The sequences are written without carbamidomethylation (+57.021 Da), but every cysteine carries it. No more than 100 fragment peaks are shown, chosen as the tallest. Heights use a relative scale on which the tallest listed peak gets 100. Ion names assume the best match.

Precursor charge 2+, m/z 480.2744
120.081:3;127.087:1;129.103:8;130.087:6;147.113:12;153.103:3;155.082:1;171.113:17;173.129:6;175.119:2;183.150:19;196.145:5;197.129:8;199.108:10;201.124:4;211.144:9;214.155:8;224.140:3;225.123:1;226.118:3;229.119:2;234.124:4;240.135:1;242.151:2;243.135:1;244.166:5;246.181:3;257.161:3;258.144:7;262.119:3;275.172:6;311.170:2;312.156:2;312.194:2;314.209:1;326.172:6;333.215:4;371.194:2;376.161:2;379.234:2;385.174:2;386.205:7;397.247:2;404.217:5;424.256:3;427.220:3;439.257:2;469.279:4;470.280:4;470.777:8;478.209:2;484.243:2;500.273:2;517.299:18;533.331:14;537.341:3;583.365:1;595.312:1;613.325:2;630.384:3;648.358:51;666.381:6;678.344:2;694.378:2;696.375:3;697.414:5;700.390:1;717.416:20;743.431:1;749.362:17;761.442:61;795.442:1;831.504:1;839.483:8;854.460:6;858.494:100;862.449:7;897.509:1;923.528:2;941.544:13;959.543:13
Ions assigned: 147.11 y1 +K, 246.18 y2 +V, 333.22 y3 +S, 533.33 y5 +LS, 648.36 y6 +D, 761.44 y7 +L, 858.49 y8 +P, 199.11 b2 +TP, 312.19 b3 +L, 427.22 b4 +D, 129.10 y1-H2O, 130.09 y1-NH3, 743.43 y7-H2O, 171.11 a2, 959.54 prec, 173.13 internal LS-CO, 183.15 internal PL-CO, 201.12 internal LS, 211.14 internal PL, 229.12 internal LD, 326.17 internal PLD, 439.26 internal PLDL
Assignment: TPLDLSSVK (0.99)
PTMs: none
Elemental formula: C42H74N10O15
Mass error: +0.8 ppm
Share of listed intensity explained: 59%
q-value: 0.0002
Source protein: 26S proteasome non-ATPase regulatory subunit 10-like (LOC113491982, A0A7E5V9R7)
Position in protein: 204-212
Protein's organism: Trichoplusia ni
Residues the ladder does not order: L5-S6

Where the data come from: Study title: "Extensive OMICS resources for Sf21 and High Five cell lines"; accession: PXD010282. Species in the dataset: Spodoptera frugiperda and Trichoplusia ni. Peptides were generated by digestion with trypsin. Peaks come from MaxQuant's processed lists, in which most multiply charged fragments are given as 1+.